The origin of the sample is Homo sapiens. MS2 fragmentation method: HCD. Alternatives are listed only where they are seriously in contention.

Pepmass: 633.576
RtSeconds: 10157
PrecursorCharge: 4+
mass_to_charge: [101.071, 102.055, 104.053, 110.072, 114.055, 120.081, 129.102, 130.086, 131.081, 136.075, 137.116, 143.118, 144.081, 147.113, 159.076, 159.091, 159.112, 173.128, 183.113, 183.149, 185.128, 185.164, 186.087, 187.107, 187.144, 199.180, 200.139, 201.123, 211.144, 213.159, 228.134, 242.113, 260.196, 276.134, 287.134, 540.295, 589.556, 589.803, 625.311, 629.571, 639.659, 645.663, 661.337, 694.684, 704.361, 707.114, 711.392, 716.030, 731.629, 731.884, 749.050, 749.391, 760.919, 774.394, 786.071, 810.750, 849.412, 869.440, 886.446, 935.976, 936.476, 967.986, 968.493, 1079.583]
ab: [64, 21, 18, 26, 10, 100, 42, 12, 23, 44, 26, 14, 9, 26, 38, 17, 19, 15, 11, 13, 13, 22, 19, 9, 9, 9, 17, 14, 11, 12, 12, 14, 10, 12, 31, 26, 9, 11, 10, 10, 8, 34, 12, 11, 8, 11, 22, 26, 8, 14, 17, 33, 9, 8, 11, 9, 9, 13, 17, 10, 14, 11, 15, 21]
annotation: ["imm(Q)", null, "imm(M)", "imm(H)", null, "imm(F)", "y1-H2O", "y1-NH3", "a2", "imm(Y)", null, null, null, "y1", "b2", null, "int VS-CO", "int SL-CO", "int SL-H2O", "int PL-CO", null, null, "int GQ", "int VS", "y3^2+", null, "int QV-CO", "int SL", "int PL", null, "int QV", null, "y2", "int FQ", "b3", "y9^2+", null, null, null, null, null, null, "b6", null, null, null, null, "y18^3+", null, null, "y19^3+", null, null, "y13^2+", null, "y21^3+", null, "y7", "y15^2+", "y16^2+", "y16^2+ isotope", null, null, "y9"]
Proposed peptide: TGQVFQVSHSFPHPLYDMSLLK
Confidence: secure, 99%
Modified residues: none; Intensity explained: 65%; Bond coverage: 12 of 21; Protein match: Prostate-specific antigen (KLK3, P07288); Location: 86-107; Taxon: Homo sapiens; Measured neutral mass: 2530.275 Da; Order not fixed by the main ion series: F5-Q6, S8-H9, S10-H13, P14-L15, Y16-S19